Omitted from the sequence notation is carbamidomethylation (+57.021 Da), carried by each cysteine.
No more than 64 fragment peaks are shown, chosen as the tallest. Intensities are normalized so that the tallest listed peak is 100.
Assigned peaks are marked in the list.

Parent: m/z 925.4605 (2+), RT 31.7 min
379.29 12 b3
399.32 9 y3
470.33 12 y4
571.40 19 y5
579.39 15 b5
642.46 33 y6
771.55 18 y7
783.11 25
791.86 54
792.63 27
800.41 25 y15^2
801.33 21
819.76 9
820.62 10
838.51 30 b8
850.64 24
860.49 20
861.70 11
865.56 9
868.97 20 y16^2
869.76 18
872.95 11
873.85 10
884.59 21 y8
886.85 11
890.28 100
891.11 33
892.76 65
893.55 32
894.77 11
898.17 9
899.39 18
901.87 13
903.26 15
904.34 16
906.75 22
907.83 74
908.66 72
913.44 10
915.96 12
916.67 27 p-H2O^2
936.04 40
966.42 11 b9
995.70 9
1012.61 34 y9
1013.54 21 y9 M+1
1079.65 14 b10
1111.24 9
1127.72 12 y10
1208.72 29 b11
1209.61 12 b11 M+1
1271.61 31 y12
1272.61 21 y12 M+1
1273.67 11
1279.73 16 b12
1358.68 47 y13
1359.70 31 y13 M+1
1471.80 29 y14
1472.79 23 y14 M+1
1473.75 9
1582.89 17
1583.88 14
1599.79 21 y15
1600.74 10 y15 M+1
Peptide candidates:
1. LHQLSGSDQLEATAHSR	secure
Modifications: none
Chemical formula: C76H124N26O28
Backbone bonds with an ion: 13 of 16
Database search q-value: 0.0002
Species: Mus musculus
Observed mass: 1848.906 Da
Residues the ladder does not order: G6-S7, H15-R17

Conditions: Organism: Mus musculus. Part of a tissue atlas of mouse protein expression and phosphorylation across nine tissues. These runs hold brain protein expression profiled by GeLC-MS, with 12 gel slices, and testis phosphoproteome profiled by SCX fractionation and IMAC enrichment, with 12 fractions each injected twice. Experimental condition: run type: fraction series; material: brain; extract: whole proteome, in-gel tryptic digest; fraction: 3. Cleaved with trypsin. Which instrument and fragmentation? LTQ Orbitrap and CID. Fragment masses are of low resolution, good to about 0.5 m/z.